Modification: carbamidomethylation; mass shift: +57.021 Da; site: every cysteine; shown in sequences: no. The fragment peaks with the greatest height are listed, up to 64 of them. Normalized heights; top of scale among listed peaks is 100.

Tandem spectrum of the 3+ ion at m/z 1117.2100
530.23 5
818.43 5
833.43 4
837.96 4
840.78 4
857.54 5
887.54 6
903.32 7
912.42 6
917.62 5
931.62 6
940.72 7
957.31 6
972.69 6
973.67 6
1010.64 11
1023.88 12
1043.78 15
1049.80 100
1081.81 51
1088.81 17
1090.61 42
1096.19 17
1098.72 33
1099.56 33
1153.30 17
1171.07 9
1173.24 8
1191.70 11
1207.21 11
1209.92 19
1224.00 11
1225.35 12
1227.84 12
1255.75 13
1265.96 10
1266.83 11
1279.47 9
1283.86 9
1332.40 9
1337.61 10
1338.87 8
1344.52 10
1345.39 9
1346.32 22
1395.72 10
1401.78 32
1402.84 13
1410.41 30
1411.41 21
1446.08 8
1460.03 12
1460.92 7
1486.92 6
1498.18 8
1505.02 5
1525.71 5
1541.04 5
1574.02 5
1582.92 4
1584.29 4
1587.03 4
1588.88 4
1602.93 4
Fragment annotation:
y7: 912.42
y16 2+: 887.54
y19 2+ +SGE: 1023.88
y20 2+ +E: 1088.81
y21 2+ +E: 1153.30
y22 2+ +I: 1209.92
y24 2+ +CI: 1346.32
y25 2+ +Q: 1410.41
y25 3+: 940.72
y26 2+ +V: 1460.03
y26 3+: 973.67
y28 2+ +PM: 1574.02
y28 3+: 1049.80
b5: 530.23
b7 +QC: 818.43
b8 +I: 931.62
b25 2+: 1344.52
Putative IDs:
1. SDPMVQCIIEESGEHIIAGAGELHLEICLK isolated at M+1: likely
2. SDPMVQ[Deamidated]CIIEESGEHIIAGAGELHLEICLK: long shot
Observed mass: 3348.608 Da (M+1 peak)

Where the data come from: The sample was taken from Homo sapiens. Sample conditions: strain: 293T; material: cell lysate; extract: streptavidin affinity purification. The peptides result from digestion with trypsin. What were the spectra measured on? LTQ Orbitrap Velos. Fragment masses are of low resolution, good to about 0.5 m/z.